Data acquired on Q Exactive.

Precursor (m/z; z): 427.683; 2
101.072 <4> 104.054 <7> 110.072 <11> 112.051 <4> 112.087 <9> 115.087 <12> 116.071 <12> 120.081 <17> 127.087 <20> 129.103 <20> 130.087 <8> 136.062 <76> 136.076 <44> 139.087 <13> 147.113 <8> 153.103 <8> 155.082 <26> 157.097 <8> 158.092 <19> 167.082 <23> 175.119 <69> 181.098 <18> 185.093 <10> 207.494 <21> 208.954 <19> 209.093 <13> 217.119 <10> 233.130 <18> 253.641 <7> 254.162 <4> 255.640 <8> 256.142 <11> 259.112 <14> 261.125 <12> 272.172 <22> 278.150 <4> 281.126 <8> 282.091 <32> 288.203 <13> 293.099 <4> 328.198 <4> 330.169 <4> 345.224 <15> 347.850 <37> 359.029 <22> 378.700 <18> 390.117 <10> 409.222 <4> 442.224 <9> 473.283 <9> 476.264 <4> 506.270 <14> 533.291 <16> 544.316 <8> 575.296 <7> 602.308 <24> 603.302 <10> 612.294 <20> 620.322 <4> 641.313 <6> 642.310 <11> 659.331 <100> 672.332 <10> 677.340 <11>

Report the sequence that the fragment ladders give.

The precursor at m/z 427.683, charge 2+, has a neutral mass of 853.351 Da.

y ladder, starting at 19.018 for water plus a proton, read from the C-terminus:
y1 175.119: +156.101 = R
y2 288.203: +113.084 = L/I
y3 345.224: +57.021 = G
y4 476.264: +131.040 = M
y5 533.291: +57.027 = G
Step from the last y ion to MH+: 321.07 = an open gap

Sequence with mass gaps: [321.07]GMGLR. L = Leu or Ile.

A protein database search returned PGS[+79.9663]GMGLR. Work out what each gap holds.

321.07 Da is PGS[+79.9663], whose residues add up to 321.073.
The peptide's calculated mass is 853.352 Da.

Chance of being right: 99%
Peak identities:
mz,ion
104.054,immonium M
112.087,immonium R-NH3
127.087,a2
155.082,b2
158.092,y1-NH3
175.119,y1
281.126,b4-H3PO4
288.203,y2
328.198,y3-NH3
330.169,y7-H3PO4++
345.224,y3
476.264,y4
533.291,y5
602.308,y6-H3PO4
603.302,y6-H3PO4 isotope
659.331,y7-H3PO4